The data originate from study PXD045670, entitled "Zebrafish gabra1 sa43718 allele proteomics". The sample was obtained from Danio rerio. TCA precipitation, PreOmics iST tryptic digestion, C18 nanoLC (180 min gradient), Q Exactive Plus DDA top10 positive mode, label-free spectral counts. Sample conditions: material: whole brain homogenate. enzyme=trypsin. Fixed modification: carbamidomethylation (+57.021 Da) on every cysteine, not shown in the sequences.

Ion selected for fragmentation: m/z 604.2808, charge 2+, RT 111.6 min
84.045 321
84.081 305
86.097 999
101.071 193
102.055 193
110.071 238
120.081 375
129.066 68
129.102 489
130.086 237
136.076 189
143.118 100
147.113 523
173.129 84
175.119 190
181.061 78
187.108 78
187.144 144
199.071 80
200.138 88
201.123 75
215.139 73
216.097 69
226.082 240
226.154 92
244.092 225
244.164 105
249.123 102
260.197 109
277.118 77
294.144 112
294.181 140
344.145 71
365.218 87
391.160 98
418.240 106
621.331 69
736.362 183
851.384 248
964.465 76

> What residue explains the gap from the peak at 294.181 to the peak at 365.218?
That is a gap of 71.037, so it matches alanine (A) (residue mass 71.037).

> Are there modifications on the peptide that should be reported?
Negative.

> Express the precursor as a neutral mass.
The m/z less the proton mass (1.00728), all multiplied by 2, is 1206.547 Da.

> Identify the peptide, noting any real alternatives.
ENLDDQQAFK
Estimated probability: 0.99

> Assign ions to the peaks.
84.05: immonium E-H2O, 84.08: immonium K-NH3, 86.10: immonium L/I, 101.07: immonium Q, 102.06: a1, 120.08: immonium F, 129.10: y1-H2O, 130.09: y1-NH3, 147.11: y1, 216.10: a2, 226.08: b2-H2O, 244.09: b2, 294.18: y2, 344.15: int(LDD), 365.22: y3, 621.33: y5, 736.36: y6, 851.38: y7, 964.47: y8